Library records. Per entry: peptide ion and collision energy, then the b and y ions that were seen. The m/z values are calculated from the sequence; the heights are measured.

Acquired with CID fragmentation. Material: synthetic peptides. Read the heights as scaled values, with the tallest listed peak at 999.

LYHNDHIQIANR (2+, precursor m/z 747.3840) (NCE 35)
-----
289.162 <30> [y2]
360.199 <100> [y3]
414.214 <110> [b3]
473.283 <100> [y4]
528.257 <40> [b4]
540.781 <70> [y9++]
601.342 <270> [y5]
609.310 <999> [y10++]
643.283 <180> [b5]
660.328 <10> [b11++]
690.842 <180> [y11++]
714.426 <160> [y6]
780.342 <100> [b6]
851.485 <410> [y7]
893.426 <160> [b7]
966.512 <210> [y8]
1021.485 <100> [b8]
1080.554 <340> [y9]
1134.569 <130> [b9]
1205.606 <40> [b10]
1217.613 <40> [y10]
1319.649 <40> [b11]
-----

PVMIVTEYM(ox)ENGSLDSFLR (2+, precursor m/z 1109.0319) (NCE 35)
-----
328.169 <111> [b3]
435.271 <133> [y3]
441.253 <322> [b4]
504.759 <11> [y9++]
522.303 <577> [y4]
540.321 <455> [b5]
637.330 <533> [y5]
641.369 <189> [b6]
642.798 <67> [y11++]
724.330 <22> [y12++]
750.414 <333> [y6]
770.412 <266> [b7]
788.851 <22> [y13++]
837.446 <488> [y7]
839.375 <78> [y14++]
888.909 <33> [y15++]
894.468 <688> [y8]
933.475 <289> [b8]
945.451 <67> [y16++]
1008.511 <577> [y9]
1010.971 <122> [y17++]
1060.506 <22> [y18++]
1080.510 <244> [b9]
1137.553 <555> [y10]
1209.553 <222> [b10]
1284.589 <633> [y11]
1323.596 <211> [b11]
1380.617 <122> [b12]
1447.652 <999> [y12]
1467.649 <89> [b13]
1576.695 <411> [y13]
1580.734 <78> [b14]
1677.742 <833> [y14]
1695.760 <155> [b15]
1776.811 <289> [y15]
1782.792 <33> [b16]
1889.895 <67> [y16]
1929.861 <22> [b17]
-----

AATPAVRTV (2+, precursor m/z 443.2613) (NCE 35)
-----
143.081 <30> [b2]
219.134 <20> [y2]
244.129 <500> [b3]
321.700 <919> [y6++]
372.224 <949> [y7++]
375.235 <100> [y3]
384.722 <30> [b8++]
412.219 <30> [b5]
474.303 <60> [y4]
511.287 <50> [b6]
545.341 <100> [y5]
642.393 <999> [y6]
667.389 <30> [b7]
743.441 <70> [y7]
768.436 <20> [b8]
-----

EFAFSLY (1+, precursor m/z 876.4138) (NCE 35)
-----
277.118 <20> [b2]
295.165 <20> [y2]
348.155 <60> [b3]
382.197 <20> [y3]
495.224 <100> [b4]
529.266 <150> [y4]
582.256 <160> [b5]
600.303 <70> [y5]
695.340 <999> [b6]
-----

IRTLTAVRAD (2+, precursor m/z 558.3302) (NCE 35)
-----
205.082 <20> [y2]
270.192 <90> [b2]
316.672 <20> [y6++]
328.708 <20> [b6++]
361.183 <30> [y3]
371.240 <70> [b3]
373.214 <40> [y7++]
378.242 <30> [b7++]
456.293 <999> [b8++]
460.251 <50> [y4]
484.324 <130> [b4]
491.811 <500> [b9++]
501.788 <200> [y9++]
531.289 <130> [y5]
585.372 <40> [b5]
632.336 <150> [y6]
656.409 <130> [b6]
745.420 <130> [y7]
755.477 <200> [b7]
846.468 <450> [y8]
-----

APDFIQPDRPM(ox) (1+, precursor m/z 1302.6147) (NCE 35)
-----
419.207 <150> [y3]
631.287 <20> [y5]
672.335 <40> [b6]
759.345 <20> [y6]
872.429 <30> [y7]
884.415 <20> [b8]
1019.498 <999> [y8]
1040.516 <230> [b9]
1134.525 <759> [y9]
1137.569 <60> [b10]
-----

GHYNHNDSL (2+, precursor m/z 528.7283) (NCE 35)
-----
195.088 <250> [b2]
219.134 <70> [y2]
305.130 <10> [b5++]
358.151 <80> [b3]
362.152 <70> [b6++]
419.665 <480> [b7++]
431.688 <20> [y7++]
448.204 <40> [y4]
463.181 <999> [b8++]
472.194 <160> [b4]
500.218 <40> [y8++]
585.263 <60> [y5]
609.253 <140> [b5]
699.306 <100> [y6]
723.296 <70> [b6]
838.323 <130> [b7]
862.369 <400> [y7]
925.355 <40> [b8]
-----

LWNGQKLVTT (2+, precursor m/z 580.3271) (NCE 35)
-----
221.113 <279> [y2]
300.171 <186> [b2]
320.182 <534> [y3]
414.214 <70> [b3]
420.740 <93> [b7++]
433.266 <139> [y4]
470.274 <302> [b8++]
471.235 <163> [b4]
520.798 <929> [b9++]
523.785 <139> [y9++]
561.361 <93> [y5]
599.294 <116> [b5]
727.389 <93> [b6]
746.441 <93> [y7]
840.473 <116> [b7]
860.484 <325> [y8]
939.541 <999> [b8]
1040.589 <139> [b9]
-----

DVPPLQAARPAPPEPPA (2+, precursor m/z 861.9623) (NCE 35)
-----
284.160 <50> [y3]
607.309 <130> [y6]
650.351 <10> [b6]
720.386 <20> [b14++]
721.388 <20> [b7]
754.915 <999> [y15++]
768.912 <10> [b15++]
775.398 <100> [y8]
792.425 <30> [b8]
804.449 <30> [y16++]
817.438 <80> [b16++]
931.500 <50> [y9]
948.526 <120> [b9]
1002.537 <20> [y10]
1073.574 <30> [y11]
1116.616 <120> [b11]
1201.632 <10> [y12]
1439.764 <140> [b14]
-----

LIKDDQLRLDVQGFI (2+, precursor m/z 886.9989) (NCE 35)
-----
464.250 <41> [y4]
470.297 <192> [b4]
548.330 <27> [b9++]
563.319 <110> [y5]
585.324 <260> [b5]
594.840 <55> [y10++]
605.843 <55> [b10++]
652.354 <82> [y11++]
655.377 <68> [b11++]
678.346 <14> [y6]
709.867 <55> [y12++]
713.383 <110> [b6]
719.407 <370> [b12++]
747.917 <260> [b13++]
773.915 <643> [y13++]
791.430 <55> [y7]
821.452 <999> [b14++]
826.467 <178> [b7]
830.457 <739> [y14++]
947.531 <192> [y8]
982.568 <110> [b8]
1060.615 <68> [y9]
1095.652 <110> [b9]
1188.674 <178> [y10]
1210.679 <260> [b10]
1303.700 <123> [y11]
1309.747 <287> [b11]
1418.727 <96> [y12]
1437.806 <55> [b12]
1494.828 <41> [b13]
1546.822 <41> [y13]
-----

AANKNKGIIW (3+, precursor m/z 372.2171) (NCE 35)
-----
143.081 <20> [b2]
205.097 <220> [y1]
318.181 <20> [y2]
385.219 <40> [b4]
399.235 <60> [b8++]
455.777 <999> [b9++]
486.785 <50> [y8++]
522.303 <10> [y9++]
-----

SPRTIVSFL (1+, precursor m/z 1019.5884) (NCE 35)
-----
341.193 <40> [b3]
442.241 <50> [b4]
555.325 <60> [b5]
654.393 <90> [b6]
679.403 <20> [y6]
741.425 <130> [b7]
835.504 <999> [y7]
888.494 <490> [b8]
932.556 <90> [y8]
-----

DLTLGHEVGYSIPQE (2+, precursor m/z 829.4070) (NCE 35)
-----
276.119 <10> [y2]
373.172 <959> [y3]
486.256 <60> [y4]
573.288 <80> [y5]
664.828 <20> [y12++]
715.352 <30> [y13++]
736.351 <20> [y6]
755.880 <90> [b14++]
766.373 <10> [b7]
771.894 <10> [y14++]
793.373 <80> [y7]
865.441 <110> [b8]
922.463 <30> [b9]
1085.526 <260> [b10]
1172.558 <90> [b11]
1285.642 <999> [b12]
-----

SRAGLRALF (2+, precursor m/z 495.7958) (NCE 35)
-----
166.086 <400> [y1]
244.140 <200> [b2]
279.170 <150> [y2]
315.178 <50> [b3]
321.196 <524> [b6++]
356.714 <325> [b7++]
372.199 <25> [b4]
413.256 <999> [b8++]
452.280 <75> [y8++]
485.283 <75> [b5]
506.309 <75> [y4]
619.393 <50> [y5]
676.414 <325> [y6]
712.421 <50> [b7]
747.451 <899> [y7]
825.505 <275> [b8]
-----